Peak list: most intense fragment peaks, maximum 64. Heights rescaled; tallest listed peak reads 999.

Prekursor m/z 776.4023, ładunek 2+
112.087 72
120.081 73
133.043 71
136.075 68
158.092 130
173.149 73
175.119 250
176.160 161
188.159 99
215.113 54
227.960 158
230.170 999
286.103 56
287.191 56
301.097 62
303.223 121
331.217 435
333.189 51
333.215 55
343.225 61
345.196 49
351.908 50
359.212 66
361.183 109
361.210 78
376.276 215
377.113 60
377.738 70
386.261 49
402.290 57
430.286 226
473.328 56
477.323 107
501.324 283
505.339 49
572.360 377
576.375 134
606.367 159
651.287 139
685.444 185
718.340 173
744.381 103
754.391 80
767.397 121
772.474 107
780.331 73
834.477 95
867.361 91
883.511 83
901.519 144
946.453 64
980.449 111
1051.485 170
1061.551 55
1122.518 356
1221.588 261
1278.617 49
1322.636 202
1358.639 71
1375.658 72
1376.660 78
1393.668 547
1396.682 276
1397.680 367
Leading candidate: (+229.16)-MQNDLDETK(+229.16) - 0.75
Assigned peaks: 230.170 intact tag, 333.215 a1, 361.210 b1, 376.276 y1, 477.323 y2, 606.367 y3, 718.340 b4, 767.397 parent-H2O²⁺, 834.477 y5, 946.453 b6

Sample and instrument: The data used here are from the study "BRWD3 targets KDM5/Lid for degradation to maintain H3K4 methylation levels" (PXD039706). organism=Drosophila melanogaster. Recorded for this sample: material: embryos; time: 18-24 h after egg laying; extract: anti-HA immunoprecipitation; mixed conditions: BRWD3-HA IP and Oregon-R control IP, 3 replicates each. enzyme=trypsin. How were the spectra acquired? On Orbitrap Fusion, using HCD.